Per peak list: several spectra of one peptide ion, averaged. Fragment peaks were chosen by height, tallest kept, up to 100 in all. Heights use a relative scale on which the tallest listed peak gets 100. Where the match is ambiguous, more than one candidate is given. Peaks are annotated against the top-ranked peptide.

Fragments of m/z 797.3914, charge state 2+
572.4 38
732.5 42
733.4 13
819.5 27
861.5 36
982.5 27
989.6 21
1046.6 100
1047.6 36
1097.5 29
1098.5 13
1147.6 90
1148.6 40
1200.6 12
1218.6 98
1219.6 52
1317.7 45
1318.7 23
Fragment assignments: 732.5 y_6+; 861.5 y_7+ +E; 989.6 y_8+ +Q; 1046.6 y_9+ +G; 1147.6 y_10+ +T; 1218.6 y_11+ +A; 1317.7 y_12+ +V; 1200.6 y_11-H2O+; 1047.6 y_9+ isotope; 1148.6 y_10+ isotope; 1219.6 y_11+ isotope; 1318.7 y_12+ isotope
Matches:
- YLVATGQEEAEVER (99%)
Molecular formula: C68H108N18O26 | Cleavages seen: 7 of 13

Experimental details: Origin (species): Zea mays. Fragmentation | HCD. Fragment tolerance: 0.5 m/z.